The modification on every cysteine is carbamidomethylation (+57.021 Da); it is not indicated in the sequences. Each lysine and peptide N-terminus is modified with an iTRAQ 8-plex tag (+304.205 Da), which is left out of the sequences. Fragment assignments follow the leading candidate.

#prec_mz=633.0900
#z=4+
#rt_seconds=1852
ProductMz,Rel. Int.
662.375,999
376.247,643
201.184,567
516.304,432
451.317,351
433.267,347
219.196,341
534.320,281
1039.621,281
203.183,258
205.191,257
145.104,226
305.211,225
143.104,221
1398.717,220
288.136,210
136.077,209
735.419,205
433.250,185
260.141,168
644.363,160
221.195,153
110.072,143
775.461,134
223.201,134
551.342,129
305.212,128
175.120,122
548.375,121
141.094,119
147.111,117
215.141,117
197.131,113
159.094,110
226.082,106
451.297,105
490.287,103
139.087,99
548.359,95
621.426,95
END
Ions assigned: [(305.21, "cleaved tag"), (376.25, "b1"), (433.27, "b2"), (451.32, "y1"), (516.30, "b3-H2O"), (534.32, "b3"), (621.43, "y3"), (644.36, "b4-H2O"), (662.38, "b4"), (775.46, "b5"), (1039.62, "y6"), (1398.72, "y9")]
Plausible peptides:
- AGTQIENIDEDFRDGLK | very high
Chemical formula: C95[13C]14H177N29[15N]2O37
Mass error: -0.9 ppm
Matched intensity: 45%
Bond coverage: 9 of 16
Protein: Actinin alpha 4 (ACTN4, A0ABI8AA22)
Measured neutral mass: 2528.331 Da

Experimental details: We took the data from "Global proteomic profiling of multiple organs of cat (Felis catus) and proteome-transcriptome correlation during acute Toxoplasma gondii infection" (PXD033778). The origin of the sample is Felis catus. Experimental condition: time: 7 days post-infection. Proteolytic enzyme: trypsin. Source instrument: TripleTOF 5600.